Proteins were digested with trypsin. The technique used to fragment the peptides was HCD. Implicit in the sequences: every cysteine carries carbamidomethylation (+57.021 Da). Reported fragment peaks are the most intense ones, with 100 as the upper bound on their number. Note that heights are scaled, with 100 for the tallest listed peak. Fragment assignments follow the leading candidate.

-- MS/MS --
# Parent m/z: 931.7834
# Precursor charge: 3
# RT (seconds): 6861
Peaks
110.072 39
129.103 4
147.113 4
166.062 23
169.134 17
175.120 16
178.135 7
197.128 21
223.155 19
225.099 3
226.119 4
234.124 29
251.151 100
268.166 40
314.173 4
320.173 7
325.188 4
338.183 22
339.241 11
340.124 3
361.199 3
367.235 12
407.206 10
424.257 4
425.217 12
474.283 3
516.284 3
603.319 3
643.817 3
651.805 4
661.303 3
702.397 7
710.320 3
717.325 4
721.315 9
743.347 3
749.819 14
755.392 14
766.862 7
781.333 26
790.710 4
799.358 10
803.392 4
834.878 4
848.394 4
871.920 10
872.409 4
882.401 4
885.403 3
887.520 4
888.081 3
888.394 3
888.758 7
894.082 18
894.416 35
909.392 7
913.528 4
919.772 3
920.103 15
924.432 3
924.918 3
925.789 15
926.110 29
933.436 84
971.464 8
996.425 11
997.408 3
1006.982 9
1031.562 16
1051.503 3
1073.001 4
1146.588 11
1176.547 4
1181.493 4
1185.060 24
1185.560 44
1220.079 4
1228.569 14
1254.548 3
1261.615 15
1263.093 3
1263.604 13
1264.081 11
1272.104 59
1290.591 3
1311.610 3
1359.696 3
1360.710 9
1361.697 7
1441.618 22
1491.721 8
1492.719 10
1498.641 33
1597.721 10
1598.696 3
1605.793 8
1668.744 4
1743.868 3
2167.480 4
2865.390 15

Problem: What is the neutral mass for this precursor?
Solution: From (m/z − 1.00728) × 3 we get 2792.328 Da.

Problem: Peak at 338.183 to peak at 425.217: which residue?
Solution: They sit 87.034 apart, and that matches serine (S) (residue mass 87.032).

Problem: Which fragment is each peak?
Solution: 110.072 imm. H | 175.120 y1 | 223.155 a2 | 225.099 HS internal | 226.119 PQ internal | 251.151 b2 | 320.173 b3-H2O | 338.183 b3 | 361.199 y2 | 407.206 b4-H2O | 425.217 b4 | 474.283 y3 | 516.284 y9(2+) | 603.319 y4 | 651.805 b12(2+) | 702.397 y5 | 717.325 b13(2+) | 766.862 b14(2+) | 803.392 y14(2+) | 848.394 y23(3+) | 871.920 y15(2+) | 887.520 y7 | 894.082 y24(3+) | 894.416 y24(3+)+i | 925.789 parent-H2O(3+) | 926.110 parent-NH3(3+) | 971.464 y17(2+) | 1006.982 y18(2+) | 1031.562 y9 | 1051.503 b10 | 1146.588 y10 | 1176.547 y21-NH3(2+) | 1185.060 y21(2+) | 1185.560 y21(2+)+i | 1220.079 y22-NH3(2+) | 1228.569 y22(2+) | 1261.615 y11 | 1263.093 y23-H2O(2+) | 1272.104 y23(2+) | 1360.710 y12 | 1491.721 y13 | 1492.719 y13+i | 1605.793 y14

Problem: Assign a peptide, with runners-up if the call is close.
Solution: LHSSPQMAAQHNMVDDGSGKVEIWR [99%]